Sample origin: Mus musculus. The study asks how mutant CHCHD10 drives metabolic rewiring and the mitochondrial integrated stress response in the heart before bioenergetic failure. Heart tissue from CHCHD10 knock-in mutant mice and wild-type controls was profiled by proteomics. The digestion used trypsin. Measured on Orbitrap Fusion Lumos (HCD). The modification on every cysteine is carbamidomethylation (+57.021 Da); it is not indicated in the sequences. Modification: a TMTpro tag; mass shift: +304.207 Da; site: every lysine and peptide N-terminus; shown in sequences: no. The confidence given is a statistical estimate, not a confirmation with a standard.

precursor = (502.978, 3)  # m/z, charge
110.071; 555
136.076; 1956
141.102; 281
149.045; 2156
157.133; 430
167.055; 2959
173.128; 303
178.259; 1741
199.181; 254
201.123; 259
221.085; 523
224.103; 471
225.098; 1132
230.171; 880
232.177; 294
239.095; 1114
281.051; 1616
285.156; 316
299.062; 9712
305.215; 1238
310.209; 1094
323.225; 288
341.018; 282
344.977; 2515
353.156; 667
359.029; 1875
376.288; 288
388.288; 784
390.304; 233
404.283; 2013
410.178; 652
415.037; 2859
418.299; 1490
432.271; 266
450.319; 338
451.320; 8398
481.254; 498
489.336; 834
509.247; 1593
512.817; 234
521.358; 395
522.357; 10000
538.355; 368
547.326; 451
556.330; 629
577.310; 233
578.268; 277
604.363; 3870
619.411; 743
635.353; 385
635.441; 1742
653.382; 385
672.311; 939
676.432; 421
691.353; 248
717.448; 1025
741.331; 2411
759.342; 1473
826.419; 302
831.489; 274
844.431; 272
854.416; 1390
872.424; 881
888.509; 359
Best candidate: LADINGPAK
Posterior probability: 99%
Runners-up: nothing close
Modified residues: only the fixed ones; Calculated mass: 1505.9063 Da; Cleavages seen: 8 of 8; Precursor neutral mass: 1505.912 Da; Residues the ladder does not order: none
Fragment matches:
110.071; 555 "unknown"
136.076; 1956 "unknown"
141.102; 281 "unknown"
149.045; 2156 "unknown"
157.133; 430 "unknown"
167.055; 2959 "unknown"
173.128; 303 "unknown"
178.259; 1741 "unknown"
199.181; 254 "unknown"
201.123; 259 "unknown"
221.085; 523 "unknown"
224.103; 471 "unknown"
225.098; 1132 "unknown"
230.171; 880 "unknown"
232.177; 294 "unknown"
239.095; 1114 "unknown"
281.051; 1616 "unknown"
285.156; 316 "ING internal"
299.062; 9712 "unknown"
305.215; 1238 "cleaved tag"
310.209; 1094 "y3++"
323.225; 288 "unknown"
341.018; 282 "unknown"
344.977; 2515 "unknown"
353.156; 667 "unknown"
359.029; 1875 "unknown"
376.288; 288 "unknown"
388.288; 784 "unknown"
390.304; 233 "a1+"
404.283; 2013 "unknown"
410.178; 652 "unknown"
415.037; 2859 "unknown"
418.299; 1490 "b1+"
432.271; 266 "unknown"
450.319; 338 "unknown"
451.320; 8398 "y1+"
481.254; 498 "unknown"
489.336; 834 "b2+"
509.247; 1593 "unknown"
512.817; 234 "unknown"
521.358; 395 "unknown"
522.357; 10000 "y2+"
538.355; 368 "unknown"
547.326; 451 "unknown"
556.330; 629 "unknown"
577.310; 233 "unknown"
578.268; 277 "unknown"
604.363; 3870 "b3+"
619.411; 743 "y3+"
635.353; 385 "unknown"
635.441; 1742 "unknown"
653.382; 385 "unknown"
672.311; 939 "unknown"
676.432; 421 "y4+"
691.353; 248 "unknown"
717.448; 1025 "b4+"
741.331; 2411 "unknown"
759.342; 1473 "unknown"
826.419; 302 "unknown"
831.489; 274 "b5+"
844.431; 272 "unknown"
854.416; 1390 "unknown"
872.424; 881 "unknown"
888.509; 359 "b6+"